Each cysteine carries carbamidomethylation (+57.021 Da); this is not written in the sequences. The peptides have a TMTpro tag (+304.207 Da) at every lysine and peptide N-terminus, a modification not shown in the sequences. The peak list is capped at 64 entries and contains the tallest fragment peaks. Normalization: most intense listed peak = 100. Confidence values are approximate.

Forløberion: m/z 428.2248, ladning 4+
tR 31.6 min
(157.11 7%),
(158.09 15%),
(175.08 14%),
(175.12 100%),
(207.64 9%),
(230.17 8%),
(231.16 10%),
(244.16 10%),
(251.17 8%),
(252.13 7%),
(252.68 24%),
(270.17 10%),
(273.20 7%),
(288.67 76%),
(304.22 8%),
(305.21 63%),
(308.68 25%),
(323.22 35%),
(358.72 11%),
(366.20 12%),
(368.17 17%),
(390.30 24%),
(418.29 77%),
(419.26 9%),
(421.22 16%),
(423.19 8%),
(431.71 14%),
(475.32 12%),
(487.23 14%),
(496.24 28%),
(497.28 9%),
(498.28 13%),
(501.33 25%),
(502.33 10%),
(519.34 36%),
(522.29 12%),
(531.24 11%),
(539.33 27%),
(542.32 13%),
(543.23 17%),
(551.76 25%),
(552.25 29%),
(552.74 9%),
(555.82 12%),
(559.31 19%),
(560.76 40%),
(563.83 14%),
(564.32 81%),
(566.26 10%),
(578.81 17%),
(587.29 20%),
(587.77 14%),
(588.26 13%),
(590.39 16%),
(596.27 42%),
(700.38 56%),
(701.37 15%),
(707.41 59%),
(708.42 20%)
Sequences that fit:
1. LTAEEMDERRR (prob. 99%)
Modified residues: only the fixed ones
Molecular formula: C63[13C]7H121N21[15N]2O24S
Monoisotopic mass: 1708.8851 Da
Error: -8.8 ppm
Residues whose order the peaks leave open: none
Peak labels:
- 157.11: y1-H2O
- 158.09: y1-NH3
- 175.12: y1
- 244.16: y3^2
- 305.21: intact tag
- 308.68: y4^2
- 366.20: y5^2
- 390.30: a1
- 418.29: b1
- 431.71: y6^2
- 487.23: y7-H2O^2
- 496.24: y7^2
- 501.33: b2-H2O
- 519.34: b2
- 551.76: y8-H2O^2
- 552.25: y8-NH3^2
- 560.76: y8^2
- 587.77: y9-NH3^2
- 590.39: b3
- 596.27: y9^2

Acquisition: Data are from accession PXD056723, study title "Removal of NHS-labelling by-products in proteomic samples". Species in the dataset: Homo sapiens and Bos taurus. Conditions of this sample: strain: Expi293; material: cell line tryptic peptides; treatment: Tris quench. Enzyme used for proteolysis: trypsin. These are HCD spectra acquired on Orbitrap Ascend.